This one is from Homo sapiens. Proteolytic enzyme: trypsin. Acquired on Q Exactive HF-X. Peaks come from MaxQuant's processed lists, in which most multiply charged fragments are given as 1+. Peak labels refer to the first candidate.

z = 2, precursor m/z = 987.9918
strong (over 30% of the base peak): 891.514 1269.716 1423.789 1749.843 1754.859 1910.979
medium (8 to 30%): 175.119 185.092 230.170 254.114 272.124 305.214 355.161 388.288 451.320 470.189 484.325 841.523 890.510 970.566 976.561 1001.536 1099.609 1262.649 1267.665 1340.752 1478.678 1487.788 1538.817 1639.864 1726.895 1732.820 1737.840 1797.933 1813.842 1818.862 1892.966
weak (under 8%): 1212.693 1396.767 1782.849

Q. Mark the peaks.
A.
- 451.320: y1 +K[+304.2071]
- 841.523: y4 +SFR
- 970.566: y5 +E
- 1099.609: y6 +E
- 1212.693: y7 +L
- 1269.716: y8 +G
- 1340.752: y9 +A
- 1487.788: y10 +M[+15.9949]
- 185.092: b2 +[+42.0106]-AA
- 272.124: b3 +S
- 1423.789: y10-CH4SO
- 1538.817: y11-CH4SO
- 1639.864: y12-CH4SO
- 1726.895: y13-CH4SO
- 1797.933: y14-CH4SO
- 254.114: b3-H2O
- 355.161: b4-H2O
- 470.189: b5-H2O
- 305.214: tag ion

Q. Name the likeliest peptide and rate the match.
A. [+42.0106]-AASTDM[+15.9949]AGLEESFRK[+304.2071]
Match confidence: very high, 99%